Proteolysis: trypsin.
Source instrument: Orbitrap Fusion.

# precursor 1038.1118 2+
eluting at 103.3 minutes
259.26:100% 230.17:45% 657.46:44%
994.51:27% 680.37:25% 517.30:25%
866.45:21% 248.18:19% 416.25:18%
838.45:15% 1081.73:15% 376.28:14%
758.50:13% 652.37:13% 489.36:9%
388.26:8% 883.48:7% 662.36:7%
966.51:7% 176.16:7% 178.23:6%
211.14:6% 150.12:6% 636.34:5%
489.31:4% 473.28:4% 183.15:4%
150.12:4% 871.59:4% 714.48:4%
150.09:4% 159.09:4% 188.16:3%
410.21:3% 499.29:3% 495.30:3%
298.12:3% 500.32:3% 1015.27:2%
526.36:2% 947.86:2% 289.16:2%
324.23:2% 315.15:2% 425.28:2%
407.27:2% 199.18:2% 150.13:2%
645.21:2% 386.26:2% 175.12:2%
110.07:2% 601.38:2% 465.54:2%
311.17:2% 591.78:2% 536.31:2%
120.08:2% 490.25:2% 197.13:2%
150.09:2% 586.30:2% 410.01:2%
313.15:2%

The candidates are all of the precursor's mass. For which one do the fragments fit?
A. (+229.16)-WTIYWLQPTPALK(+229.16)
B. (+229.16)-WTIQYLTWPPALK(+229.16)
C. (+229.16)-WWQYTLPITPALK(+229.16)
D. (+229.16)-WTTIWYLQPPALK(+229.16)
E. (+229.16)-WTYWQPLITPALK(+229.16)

(+229.16)-WTYWQPLITPALK(+229.16) (E).

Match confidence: secure, 99%
Fragment assignments: 376.28 y1, 489.36 y2, 657.46 y4, 758.50 y5, 871.59 y6, 1081.73 y8, 416.25 b1, 517.30 b2, 680.37 b3, 866.45 b4, 994.51 b5, 499.29 b2-18, 662.36 b3-18, 388.26 a1, 489.31 a2, 652.37 a3, 838.45 a4, 966.51 a5, 183.15 PL-28 internal, 211.14 PL internal, 315.15 WQ internal, 324.23 PLI internal, 425.28 PLIT internal, 159.09 immonium W, 230.17 whole tag